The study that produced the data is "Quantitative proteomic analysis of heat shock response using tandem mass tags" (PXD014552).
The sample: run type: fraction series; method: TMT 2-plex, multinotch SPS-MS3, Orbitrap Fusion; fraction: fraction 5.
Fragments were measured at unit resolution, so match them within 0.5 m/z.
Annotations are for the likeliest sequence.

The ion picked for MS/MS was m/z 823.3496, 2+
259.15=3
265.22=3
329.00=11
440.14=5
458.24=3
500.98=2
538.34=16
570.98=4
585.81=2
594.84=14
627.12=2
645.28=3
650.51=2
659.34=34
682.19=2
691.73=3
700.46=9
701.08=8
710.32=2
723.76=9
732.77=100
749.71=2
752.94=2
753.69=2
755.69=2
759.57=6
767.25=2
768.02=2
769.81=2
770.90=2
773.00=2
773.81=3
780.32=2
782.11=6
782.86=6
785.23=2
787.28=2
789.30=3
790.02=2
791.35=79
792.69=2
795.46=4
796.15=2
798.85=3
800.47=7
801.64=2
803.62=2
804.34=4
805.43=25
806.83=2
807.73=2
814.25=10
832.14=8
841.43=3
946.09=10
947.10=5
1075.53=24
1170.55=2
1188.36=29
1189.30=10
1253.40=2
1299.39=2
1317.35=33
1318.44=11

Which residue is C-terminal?
Y = tyrosine.

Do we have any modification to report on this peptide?
Yes, this peptide has a TMT 6/10/11-plex tag on the N-terminus, oxidation on M3 and oxidation on M10.

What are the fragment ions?
329.00 [y2 +M[Oxidation]Y]; 458.24 [y3 +E]; 570.98 [y4 +L]; 946.09 [b6]; 1075.53 [b7 +E]; 538.34 [b7++]; 1188.36 [b8 +L]; 594.84 [b8++]; 1317.35 [b9 +E]; 659.34 [b9++]; 732.77 [b10++ +M[Oxidation]]; 440.14 [y3-H2O]; 1299.39 [b9-H2O]; 723.76 [b10-H2O++]; 789.30 [a5]; 814.25 [precursor-H2O++]; 947.10 [b6 isotope]; 1189.30 [b8 isotope]; 1318.44 [b9 isotope]

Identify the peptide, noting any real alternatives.
[TMT6plex]-HSM[Oxidation]SEEELEM[Oxidation]Y
ID confidence: 0.98